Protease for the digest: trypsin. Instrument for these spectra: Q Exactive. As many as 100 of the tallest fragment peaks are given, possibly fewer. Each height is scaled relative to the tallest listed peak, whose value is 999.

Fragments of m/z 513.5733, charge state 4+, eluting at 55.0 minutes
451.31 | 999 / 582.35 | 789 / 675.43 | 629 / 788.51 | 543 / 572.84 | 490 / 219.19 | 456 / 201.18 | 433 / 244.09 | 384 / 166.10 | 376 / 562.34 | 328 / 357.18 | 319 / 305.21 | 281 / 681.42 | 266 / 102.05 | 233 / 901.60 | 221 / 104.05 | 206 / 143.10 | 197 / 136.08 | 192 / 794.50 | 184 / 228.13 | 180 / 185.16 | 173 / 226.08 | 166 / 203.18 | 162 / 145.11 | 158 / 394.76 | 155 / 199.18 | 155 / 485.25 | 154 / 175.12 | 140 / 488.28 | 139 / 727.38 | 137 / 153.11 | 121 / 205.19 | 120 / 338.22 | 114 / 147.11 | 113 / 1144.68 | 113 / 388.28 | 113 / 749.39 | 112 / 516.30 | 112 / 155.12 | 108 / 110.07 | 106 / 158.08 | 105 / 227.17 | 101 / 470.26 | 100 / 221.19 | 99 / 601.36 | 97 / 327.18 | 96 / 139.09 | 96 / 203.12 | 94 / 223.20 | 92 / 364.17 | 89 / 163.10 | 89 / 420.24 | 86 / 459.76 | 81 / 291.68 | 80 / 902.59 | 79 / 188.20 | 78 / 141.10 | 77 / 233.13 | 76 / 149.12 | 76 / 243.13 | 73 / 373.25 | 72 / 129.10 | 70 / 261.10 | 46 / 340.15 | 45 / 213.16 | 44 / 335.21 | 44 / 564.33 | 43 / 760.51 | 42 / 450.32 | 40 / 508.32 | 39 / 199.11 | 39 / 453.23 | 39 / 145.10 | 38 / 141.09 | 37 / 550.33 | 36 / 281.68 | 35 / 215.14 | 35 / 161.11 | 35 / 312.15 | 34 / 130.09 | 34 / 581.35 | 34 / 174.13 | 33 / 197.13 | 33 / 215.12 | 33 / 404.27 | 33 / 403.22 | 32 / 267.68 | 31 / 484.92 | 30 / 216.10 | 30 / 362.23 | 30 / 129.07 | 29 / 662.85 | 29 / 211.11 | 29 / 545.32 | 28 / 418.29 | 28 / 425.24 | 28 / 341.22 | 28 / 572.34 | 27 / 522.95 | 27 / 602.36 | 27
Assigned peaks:
451.31  y1
582.35  y2
291.68  y2^2
681.42  y3
341.22  y3^2
794.50  y4
562.34  b2
281.68  b2^2
675.43  b3
338.22  b3^2
788.51  b4
394.76  b4^2
901.60  b5
508.32  b6^2
1144.68  b7
572.84  b7^2
545.32  b2-17
564.33  b7-17^2
760.51  a4
357.18  internal INE
470.26  internal IINE
102.05  imm(E)
104.05  imm(M)
305.21  intact tag
Likeliest peptide: K[+304.2054]ELIINEILVMK[+304.2054] - 90%; else [+304.2054]-KELIINEILVMK[+304.2054] - 5%
Positional isomers that this scan does not fully resolve.
Calculated mass: 2050.2685 Da
Precursor mass error: -2.2 ppm
Share of listed intensity explained: 46%
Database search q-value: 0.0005
Precursor neutral mass: 2050.264 Da